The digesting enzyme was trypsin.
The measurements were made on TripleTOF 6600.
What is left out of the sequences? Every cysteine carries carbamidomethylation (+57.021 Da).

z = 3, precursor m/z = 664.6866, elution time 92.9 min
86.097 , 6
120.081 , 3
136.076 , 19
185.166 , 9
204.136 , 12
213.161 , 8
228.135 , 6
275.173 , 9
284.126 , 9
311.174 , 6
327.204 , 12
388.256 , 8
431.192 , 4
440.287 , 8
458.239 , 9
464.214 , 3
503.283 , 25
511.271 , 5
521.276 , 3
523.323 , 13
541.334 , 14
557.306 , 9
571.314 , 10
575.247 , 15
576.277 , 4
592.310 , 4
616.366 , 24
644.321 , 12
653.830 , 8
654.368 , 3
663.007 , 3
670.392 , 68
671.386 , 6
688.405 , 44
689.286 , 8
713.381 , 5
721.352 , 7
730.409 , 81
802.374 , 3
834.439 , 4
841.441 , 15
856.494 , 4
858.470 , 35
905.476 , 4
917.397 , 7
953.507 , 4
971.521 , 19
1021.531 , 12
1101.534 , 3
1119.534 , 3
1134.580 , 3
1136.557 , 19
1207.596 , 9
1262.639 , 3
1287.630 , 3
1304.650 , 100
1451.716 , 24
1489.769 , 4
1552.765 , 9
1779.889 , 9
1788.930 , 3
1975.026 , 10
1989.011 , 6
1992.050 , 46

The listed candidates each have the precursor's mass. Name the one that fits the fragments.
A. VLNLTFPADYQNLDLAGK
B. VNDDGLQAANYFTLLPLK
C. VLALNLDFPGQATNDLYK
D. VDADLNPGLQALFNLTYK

Choice A, VLNLTFPADYQNLDLAGK. Matching b and y ions: 26 for A, 0 for B, 2 for C and 0 for D.

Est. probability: 99%
Fragment matches:
- 204.136: y2+
- 275.173: y3+
- 388.256: y4+
- 503.283: y5+
- 616.366: y6+
- 730.409: y7+
- 858.470: y8+
- 1021.531: y9+
- 511.271: y9++
- 1136.557: y10+
- 1207.596: y11+
- 1304.650: y12+
- 1451.716: y13+
- 1552.765: y14+
- 1779.889: y16+
- 213.161: b2+
- 327.204: b3+
- 440.287: b4+
- 541.334: b5+
- 688.405: b6+
- 856.494: b8+
- 971.521: b9+
- 1134.580: b10+
- 1262.639: b11+
- 1489.769: b13+
- 1788.930: b16+
- 713.381: y7-NH3+
- 841.441: y8-NH3+
- 1119.534: y10-NH3+
- 1287.630: y12-NH3+
- 644.321: y12-NH3++
- 523.323: b5-H2O+
- 670.392: b6-H2O+
- 953.507: b9-H2O+
- 185.166: a2+
- 1992.050: prec+
- 228.135: int. LN
- 284.126: int. PAD
- 431.192: int. FPAD
- 575.247: int. PADYQ
- 689.286: int. PADYQN
- 86.097: Imm-L/I
- 120.081: Imm-F
- 136.076: Imm-Y